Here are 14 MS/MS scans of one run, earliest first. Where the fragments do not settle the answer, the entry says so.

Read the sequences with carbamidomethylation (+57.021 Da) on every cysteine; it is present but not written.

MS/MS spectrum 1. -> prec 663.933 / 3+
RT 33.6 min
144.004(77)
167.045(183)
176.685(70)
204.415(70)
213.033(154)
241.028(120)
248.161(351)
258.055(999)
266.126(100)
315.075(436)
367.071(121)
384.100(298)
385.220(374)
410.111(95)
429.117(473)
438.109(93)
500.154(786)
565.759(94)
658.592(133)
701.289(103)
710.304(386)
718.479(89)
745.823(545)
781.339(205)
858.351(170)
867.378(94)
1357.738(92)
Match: CN(-nh3)GNAACESHDKYDHTK [favoured] or CNGN(-nh3)AACESHDKYDHTK [outside chance]
Annotated peaks, assuming the first: b2-NH3 = 241.028, y2 = 248.161, b2 = 258.055, b3 = 315.075, y3 = 385.220, b4 = 429.117, b5 = 500.154, y9++ = 565.759, y11-H2O++ = 701.289, y11++ = 710.304, y12++ = 745.823, y13++ = 781.339, y15-NH3++ = 858.351

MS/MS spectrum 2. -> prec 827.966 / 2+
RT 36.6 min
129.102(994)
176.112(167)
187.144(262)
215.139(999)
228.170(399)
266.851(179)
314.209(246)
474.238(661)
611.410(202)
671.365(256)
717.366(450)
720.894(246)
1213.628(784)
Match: TIVKPVKGDKN(deam)GNQR [probable]
Annotated peaks: a2 = 187.144, b2 = 215.139, int(VK) = 228.170, b3 = 314.209, y4 = 474.238, y12++ = 671.365, y6 = 717.366, y13++ = 720.894, y11 = 1213.628

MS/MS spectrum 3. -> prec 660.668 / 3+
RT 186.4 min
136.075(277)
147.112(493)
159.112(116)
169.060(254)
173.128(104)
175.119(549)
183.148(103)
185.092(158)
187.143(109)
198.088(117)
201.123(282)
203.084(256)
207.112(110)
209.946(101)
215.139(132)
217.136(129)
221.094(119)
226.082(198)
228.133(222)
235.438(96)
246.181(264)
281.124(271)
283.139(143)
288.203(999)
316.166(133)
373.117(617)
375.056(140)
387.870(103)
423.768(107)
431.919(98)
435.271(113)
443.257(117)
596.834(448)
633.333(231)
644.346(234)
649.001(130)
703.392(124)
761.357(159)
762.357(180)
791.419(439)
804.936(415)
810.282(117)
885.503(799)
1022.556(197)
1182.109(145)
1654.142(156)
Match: AN(-nh3)GM(ox)TTNVGIHPSNVEIVK [favoured]
Annotated peaks: y1 = 147.112, b2 = 169.060, a3 = 198.088, b3 = 226.082, y2 = 246.181, b4 = 373.117, y8++ = 443.257, y11++ = 596.834, y13++ = 703.392, y8 = 885.503, y9 = 1022.556

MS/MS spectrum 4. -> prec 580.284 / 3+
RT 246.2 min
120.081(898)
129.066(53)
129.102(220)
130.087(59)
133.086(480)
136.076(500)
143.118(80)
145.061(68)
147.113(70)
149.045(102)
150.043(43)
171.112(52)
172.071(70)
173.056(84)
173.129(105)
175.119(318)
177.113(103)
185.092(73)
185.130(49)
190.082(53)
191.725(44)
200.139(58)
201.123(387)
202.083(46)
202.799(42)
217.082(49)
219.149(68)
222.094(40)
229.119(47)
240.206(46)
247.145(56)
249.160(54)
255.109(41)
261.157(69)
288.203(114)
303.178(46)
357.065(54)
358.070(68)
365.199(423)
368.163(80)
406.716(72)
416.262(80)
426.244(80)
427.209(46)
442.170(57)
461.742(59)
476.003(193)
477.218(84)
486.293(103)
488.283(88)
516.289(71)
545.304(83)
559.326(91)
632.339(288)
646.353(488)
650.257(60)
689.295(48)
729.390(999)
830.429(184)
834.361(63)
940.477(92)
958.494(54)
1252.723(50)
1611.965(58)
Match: N(deam)GQGFYLQTPSELQR [probable]
Annotated peaks: imm(F) = 120.081, imm(Y) = 136.076, a2 = 145.061, b2 = 173.056, y1 = 175.119, int(PS) = 185.092, int(SE) = 217.082, y2 = 303.178, y6++ = 365.199, int(GFY) = 368.163, y7-H2O++ = 406.716, y3 = 416.262, y4 = 545.304, y5 = 632.339, b6-H2O = 650.257, y6 = 729.390, y7 = 830.429, y8-H2O = 940.477, y8 = 958.494

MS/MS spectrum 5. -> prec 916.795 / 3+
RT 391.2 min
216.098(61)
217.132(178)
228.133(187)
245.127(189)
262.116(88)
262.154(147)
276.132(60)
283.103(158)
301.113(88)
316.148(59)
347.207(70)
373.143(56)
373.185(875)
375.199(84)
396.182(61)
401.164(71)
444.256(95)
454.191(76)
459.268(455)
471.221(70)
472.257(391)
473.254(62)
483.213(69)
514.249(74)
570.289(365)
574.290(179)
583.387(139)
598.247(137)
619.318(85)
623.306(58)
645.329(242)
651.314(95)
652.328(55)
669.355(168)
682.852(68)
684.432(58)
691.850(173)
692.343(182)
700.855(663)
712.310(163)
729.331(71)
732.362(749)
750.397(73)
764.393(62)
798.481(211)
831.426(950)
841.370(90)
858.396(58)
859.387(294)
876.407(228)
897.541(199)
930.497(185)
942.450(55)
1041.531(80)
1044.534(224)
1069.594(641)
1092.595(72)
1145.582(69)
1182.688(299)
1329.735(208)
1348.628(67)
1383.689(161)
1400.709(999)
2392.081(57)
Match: EGNLSDLFPFQVPGTTNVVSADNGIR as its M+1 isotope [secure]
Annotated peaks: int(TN) = 216.098, int(FP-CO) = 217.132, int(NL) = 228.133, int(FP) = 245.127, int(FQ) = 276.132, b3-H2O = 283.103, b3 = 301.113, int(LSD) = 316.148, int(PFQ) = 373.185, int(FQV) = 375.199, b4-H2O = 396.182, y4 = 459.268, int(PGTTN) = 471.221, int(PFQV) = 472.257, b5-H2O = 483.213, int(PGTTNV) = 570.289, y5 = 574.290, b6-H2O = 598.247, y6 = 645.329, y13++ = 652.328, y14-H2O++ = 691.850, y14-NH3++ = 692.343, y14++ = 700.855, b7-NH3 = 712.310, b7 = 729.331, y7 = 732.362, y15++ = 750.397, y8 = 831.426, b8-H2O = 858.396, b8-NH3 = 859.387, b8 = 876.407, y9 = 930.497, y10 = 1044.534, y11 = 1145.582, y14-NH3 = 1383.689, y14 = 1400.709

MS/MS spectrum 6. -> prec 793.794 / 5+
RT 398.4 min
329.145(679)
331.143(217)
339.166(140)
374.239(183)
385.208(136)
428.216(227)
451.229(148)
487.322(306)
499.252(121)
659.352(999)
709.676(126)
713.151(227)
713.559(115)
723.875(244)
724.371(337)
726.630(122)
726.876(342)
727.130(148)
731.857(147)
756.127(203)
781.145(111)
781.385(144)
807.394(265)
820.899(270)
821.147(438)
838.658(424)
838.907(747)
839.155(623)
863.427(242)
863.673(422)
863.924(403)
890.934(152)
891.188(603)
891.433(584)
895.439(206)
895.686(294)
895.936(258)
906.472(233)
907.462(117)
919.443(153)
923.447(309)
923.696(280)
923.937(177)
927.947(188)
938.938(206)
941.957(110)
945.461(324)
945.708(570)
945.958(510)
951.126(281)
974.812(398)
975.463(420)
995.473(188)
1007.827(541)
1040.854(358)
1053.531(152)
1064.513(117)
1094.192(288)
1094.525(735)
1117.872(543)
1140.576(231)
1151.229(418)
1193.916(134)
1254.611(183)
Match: AIAEQVACVVAPNRDIEHIEEGDEPREFWDILGGK as its M+2 isotope [probable]
Annotated peaks: int(AEQ) = 329.145, int(VAC) = 331.143, y4 = 374.239, b4 = 385.208, int(AEQV) = 428.216, y5 = 487.322, y11++ = 659.352, y18+++ = 709.676, y12++ = 723.875, y12++ isotope = 724.371, y13++ = 781.385, y16++ = 938.938, y24+++ = 951.126, y25+++ = 974.812, y17++ = 995.473, y26+++ = 1007.827, y27+++ = 1040.854, y28+++ = 1094.192, y28+++ isotope = 1094.525, y29+++ = 1117.872

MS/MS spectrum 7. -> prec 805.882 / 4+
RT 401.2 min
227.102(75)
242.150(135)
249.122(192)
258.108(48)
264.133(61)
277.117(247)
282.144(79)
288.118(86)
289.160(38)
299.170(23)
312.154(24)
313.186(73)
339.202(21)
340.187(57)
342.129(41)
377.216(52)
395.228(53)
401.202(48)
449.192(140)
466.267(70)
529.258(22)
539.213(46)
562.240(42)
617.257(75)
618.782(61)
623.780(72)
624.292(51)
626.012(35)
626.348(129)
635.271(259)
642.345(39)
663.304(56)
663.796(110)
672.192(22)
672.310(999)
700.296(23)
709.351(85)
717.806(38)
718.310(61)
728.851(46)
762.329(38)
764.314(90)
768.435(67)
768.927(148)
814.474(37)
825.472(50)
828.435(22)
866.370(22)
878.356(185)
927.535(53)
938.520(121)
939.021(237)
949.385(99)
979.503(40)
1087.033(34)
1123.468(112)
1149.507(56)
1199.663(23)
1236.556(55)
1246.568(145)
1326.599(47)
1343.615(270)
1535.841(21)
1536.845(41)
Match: LANN(deam)GYTMQEISEALQLPPSLANEWCNR [probable]
Annotated peaks: int(LQ) = 242.150, int(QE) = 258.108, b3-NH3 = 282.144, int(SEA) = 288.118, y2 = 289.160, b3 = 299.170, int(ALQ) = 313.186, int(QLP) = 339.202, int(LPPS) = 395.228, int(ISEA) = 401.202, y3 = 449.192, int(PPSLA) = 466.267, b6-NH3 = 617.257, y10++ = 623.780, y4 = 635.271, y11-H2O++ = 663.304, y11-NH3++ = 663.796, y11++ = 672.310, b7-NH3 = 718.310, y12++ = 728.851, y5 = 764.314, b8 = 866.370, y6 = 878.356, y7 = 949.385, b10 = 1123.468, y9 = 1149.507, b11 = 1236.556, y10 = 1246.568, y11-NH3 = 1326.599, y11 = 1343.615

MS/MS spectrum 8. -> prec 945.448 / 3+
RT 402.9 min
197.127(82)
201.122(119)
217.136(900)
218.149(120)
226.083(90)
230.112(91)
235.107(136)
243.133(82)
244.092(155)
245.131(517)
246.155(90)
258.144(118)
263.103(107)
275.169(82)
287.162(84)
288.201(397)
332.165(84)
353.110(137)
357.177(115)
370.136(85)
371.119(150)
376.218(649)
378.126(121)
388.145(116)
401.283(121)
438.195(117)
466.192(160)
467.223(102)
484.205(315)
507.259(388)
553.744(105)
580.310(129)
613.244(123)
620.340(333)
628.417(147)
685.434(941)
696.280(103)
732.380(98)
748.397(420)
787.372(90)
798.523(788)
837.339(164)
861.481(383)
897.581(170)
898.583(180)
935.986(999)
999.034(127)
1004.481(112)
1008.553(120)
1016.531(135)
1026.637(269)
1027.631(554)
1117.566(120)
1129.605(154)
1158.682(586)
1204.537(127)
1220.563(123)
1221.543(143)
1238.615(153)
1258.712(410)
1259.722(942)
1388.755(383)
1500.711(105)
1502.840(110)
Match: MLSEVDKDGSGTIDFDDFLQLMTQK as its M+1 isotope [secure]
Annotated peaks: a2 = 217.136, b2 = 245.131, y2-NH3 = 258.144, y2 = 275.169, b3 = 332.165, y3 = 376.218, int(DFD) = 378.126, y4 = 507.259, y5 = 620.340, y6 = 748.397, y7 = 861.481, y8 = 1008.553, b12 = 1220.563, y10 = 1238.615, y12 = 1500.711

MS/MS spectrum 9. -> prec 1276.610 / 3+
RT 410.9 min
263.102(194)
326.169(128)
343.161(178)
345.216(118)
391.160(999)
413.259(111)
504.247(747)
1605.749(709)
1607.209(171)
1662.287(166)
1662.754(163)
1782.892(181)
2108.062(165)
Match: DFQLIGITEDYLSLMDDGGEIRDDLRMPEGDLGK as its M+1 isotope [uncertain]
Annotated peaks: b2 = 263.102, int(GDLG) = 343.161, b3 = 391.160, b4 = 504.247, y29++ = 1605.749, y30++ = 1662.287

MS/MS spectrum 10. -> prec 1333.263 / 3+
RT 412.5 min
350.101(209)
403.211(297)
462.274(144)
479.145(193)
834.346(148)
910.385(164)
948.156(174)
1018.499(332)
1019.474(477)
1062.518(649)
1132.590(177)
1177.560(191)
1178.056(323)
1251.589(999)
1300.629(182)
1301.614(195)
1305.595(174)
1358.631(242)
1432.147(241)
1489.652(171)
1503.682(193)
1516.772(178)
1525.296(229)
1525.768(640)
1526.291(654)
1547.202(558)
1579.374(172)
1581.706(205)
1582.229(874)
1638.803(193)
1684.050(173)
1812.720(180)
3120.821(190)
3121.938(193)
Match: LESM(ox)DEIAN(deam)DFDVFACSPGLGAFELLKDETMMPMR as its M+1 isotope [uncertain] or LESM(ox)DEIANDFDVFACSPGLGAFELLKDETMMPMR as its M+2 isotope [outside chance]
Annotated peaks, assuming the first: int(SM(ox)D) = 350.101, y3 = 403.211, int(ESM(ox)D) = 479.145, b7 = 834.346, y18++ = 1018.499, y21++ = 1177.560, y21++ isotope = 1178.056, y10 = 1251.589, y23++ = 1300.629, y28++ = 1582.229

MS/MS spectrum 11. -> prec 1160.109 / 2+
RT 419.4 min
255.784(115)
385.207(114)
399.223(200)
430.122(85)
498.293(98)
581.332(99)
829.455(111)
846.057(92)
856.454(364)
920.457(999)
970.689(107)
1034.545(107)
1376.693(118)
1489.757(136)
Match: IVVDAVTMLDDLLPLDM(ox)IGMK as its M+1 isotope [outside chance] or IVVDAVTMLDDLLPLDMIGM(ox)K as its M+1 isotope [outside chance]
Annotated peaks, assuming the first: int(VVDA) = 385.207, b5 = 498.293, b8 = 829.455, y8 = 920.457, y12 = 1376.693, y13 = 1489.757

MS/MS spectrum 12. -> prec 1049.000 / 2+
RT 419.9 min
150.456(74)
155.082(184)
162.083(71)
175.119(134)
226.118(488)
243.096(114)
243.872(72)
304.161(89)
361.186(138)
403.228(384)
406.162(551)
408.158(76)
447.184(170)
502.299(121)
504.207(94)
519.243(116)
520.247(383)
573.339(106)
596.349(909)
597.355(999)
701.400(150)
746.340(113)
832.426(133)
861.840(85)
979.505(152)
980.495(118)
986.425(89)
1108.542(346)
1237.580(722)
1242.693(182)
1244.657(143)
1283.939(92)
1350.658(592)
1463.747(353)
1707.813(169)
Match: GPAYDELIEEFMQAVVER as its M+1 isotope [secure]
Annotated peaks: b2 = 155.082, y1 = 175.119, b3 = 226.118, y2 = 304.161, y3 = 403.228, int(EEF) = 406.162, int(EFM) = 408.158, int(PAYD) = 447.184, y4 = 502.299, b5 = 504.207, int(IEEF) = 519.243, int(IEEF) isotope = 520.247, y5 = 573.339, y6 = 701.400, b7 = 746.340, y7 = 832.426, y8 = 979.505, y9 = 1108.542, y10 = 1237.580, y11 = 1350.658, y12 = 1463.747, y14 = 1707.813

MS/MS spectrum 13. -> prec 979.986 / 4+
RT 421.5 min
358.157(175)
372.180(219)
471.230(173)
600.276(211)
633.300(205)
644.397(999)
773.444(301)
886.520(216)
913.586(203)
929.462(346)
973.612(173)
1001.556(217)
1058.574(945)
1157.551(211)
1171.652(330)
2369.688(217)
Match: IGSNLEDSLPMLEELILTCNNMQELGDIEPLSTVK as its M+1 isotope [uncertain] or IGSNLEDSLPMLEELILTCNN(deam)MQELGDIEPLSTVK [outside chance] or IGSNLEDSLPMLEELILTCN(deam)NMQELGDIEPLSTVK [outside chance]
Annotated peaks, assuming the first: int(PMLE) = 471.230, y6 = 644.397, y7 = 773.444, y8 = 886.520, b9 = 929.462, y9 = 1001.556, y10 = 1058.574, b11 = 1157.551, y11 = 1171.652

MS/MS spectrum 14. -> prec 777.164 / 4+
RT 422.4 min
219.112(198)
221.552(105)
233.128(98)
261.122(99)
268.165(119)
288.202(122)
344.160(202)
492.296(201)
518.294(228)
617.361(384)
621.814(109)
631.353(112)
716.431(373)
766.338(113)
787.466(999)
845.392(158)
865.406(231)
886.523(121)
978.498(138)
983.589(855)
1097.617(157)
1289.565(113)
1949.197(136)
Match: AFAEAFEVIPYTLAENAGLNPVAVVTELR as its M+1 isotope [probable]
Annotated peaks: b2 = 219.112, int(PY-CO) = 233.128, int(PY) = 261.122, int(PVA) = 268.165, y2 = 288.202, y9++ = 492.296, y4 = 518.294, y5 = 617.361, y6 = 716.431, b7 = 766.338, y7 = 787.466, b8 = 865.406, y8 = 886.523, b9 = 978.498, y9 = 983.589, y10 = 1097.617

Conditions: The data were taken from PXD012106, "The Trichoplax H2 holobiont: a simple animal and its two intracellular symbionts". The sample under study is from Trichoplax sp. H2. Sample details: material: whole animals. Digestion of the proteins employed trypsin. Instrument: Q Exactive; fragmentation: HCD.